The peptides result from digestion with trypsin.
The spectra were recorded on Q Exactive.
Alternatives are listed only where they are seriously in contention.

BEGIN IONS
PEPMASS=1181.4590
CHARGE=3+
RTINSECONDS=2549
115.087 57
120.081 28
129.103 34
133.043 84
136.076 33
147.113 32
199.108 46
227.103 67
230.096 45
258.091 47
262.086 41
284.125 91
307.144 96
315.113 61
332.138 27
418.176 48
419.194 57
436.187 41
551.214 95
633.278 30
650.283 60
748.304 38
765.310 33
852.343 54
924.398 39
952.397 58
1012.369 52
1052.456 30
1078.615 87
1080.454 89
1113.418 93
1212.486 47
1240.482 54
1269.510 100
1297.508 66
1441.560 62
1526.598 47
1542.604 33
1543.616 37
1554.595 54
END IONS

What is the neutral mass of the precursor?
That works out to 3541.355 Da: (m/z − 1.00728) × 3.

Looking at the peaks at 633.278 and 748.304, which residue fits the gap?
Observed 115.026, residue mass 115.027, matched to aspartate (D).

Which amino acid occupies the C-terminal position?
K = lysine.

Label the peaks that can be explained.
147.113 y1 +K; 307.144 y2 +C(+57.02); 436.187 y3 +E; 551.214 y4 +D; 650.283 y5 +V; 765.310 y6 +D; 852.343 y7 +S; 1012.369 y8 +C(+57.02); 1113.418 y9 +T; 1212.486 y10 +V; 1269.510 y11 +G; 1441.560 y13 +GN(+0.98); 1542.604 y14 +T; 262.086 b2 +C(+57.02)T; 633.278 b5 +NTR; 748.304 b6 +D; 952.397 b8 +GF; 1080.454 b9 +Q; 1240.482 b10 +C(+57.02); 1297.508 b11 +G; 1554.595 b13 +PC(+57.02); 129.103 y1-H2O; 418.176 y3-H2O; 133.043 a1; 924.398 a8; 1052.456 a9; 1526.598 a13; 199.108 int(PE-CO); 227.103 int(PE); 230.096 int(PC(+57.02)-CO); 258.091 int(PC(+57.02)); 284.125 int(PEG); 315.113 int(C(+57.02)GP); 120.081 Imm-F; 136.076 Imm-Y; 1543.616 y14+i

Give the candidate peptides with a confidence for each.
C(+57.02)TNTRDGFQC(+57.02)GPC(+57.02)PEGYTGN(+0.98)GVTC(+57.02)SDVDEC(+57.02)K, 95%

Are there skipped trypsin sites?
Missed sites: 1, after R5.

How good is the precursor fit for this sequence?
Computed m/z 1181.4601, giving -0.9 ppm error.

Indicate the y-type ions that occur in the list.
y1, y2, y3, y4, y5, y6, y7, y8, y9, y10, y11, y13 and y14.